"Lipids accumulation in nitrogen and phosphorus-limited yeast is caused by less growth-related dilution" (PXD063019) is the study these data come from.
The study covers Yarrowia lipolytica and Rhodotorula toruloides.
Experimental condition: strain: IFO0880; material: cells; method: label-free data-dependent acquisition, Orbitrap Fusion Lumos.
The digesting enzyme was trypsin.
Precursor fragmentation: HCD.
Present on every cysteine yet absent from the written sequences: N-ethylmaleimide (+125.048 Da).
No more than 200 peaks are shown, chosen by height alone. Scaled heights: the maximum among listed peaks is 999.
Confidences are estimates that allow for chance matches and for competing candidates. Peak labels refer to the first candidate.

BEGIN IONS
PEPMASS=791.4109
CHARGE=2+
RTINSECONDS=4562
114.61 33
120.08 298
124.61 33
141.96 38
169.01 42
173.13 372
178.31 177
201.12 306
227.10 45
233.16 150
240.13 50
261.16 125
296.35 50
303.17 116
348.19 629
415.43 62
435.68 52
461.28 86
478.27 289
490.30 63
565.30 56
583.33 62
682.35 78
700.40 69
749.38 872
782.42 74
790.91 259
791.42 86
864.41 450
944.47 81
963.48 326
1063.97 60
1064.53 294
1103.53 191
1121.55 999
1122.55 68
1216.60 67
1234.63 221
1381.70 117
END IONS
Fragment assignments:
mz,ion
120.08,imm. F
173.13,a2
201.12,b2
233.16,internal-IF-CO
261.16,internal-IF
348.19,b3
478.27,y4
565.30,y5
682.35,y13-H2O²⁺
700.40,b7-H2O
749.38,y7
864.41,y8
963.48,y9
1064.53,y10
1103.53,y11-H2O
1121.55,y11
1122.55,y11 M+1
1234.63,y12
1381.70,y13
Candidates:
* SIFLGTVDPSSPFSK 0.99
Theoretical neutral mass: 1580.8086 Da
Precursor mass error: -0.9 ppm
Explained intensity: 79%
Bonds covered: 9 of 14
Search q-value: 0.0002
Precursor neutral mass: 1580.807 Da
Order taken from the database: S1-I2, P9-S10, P12-K15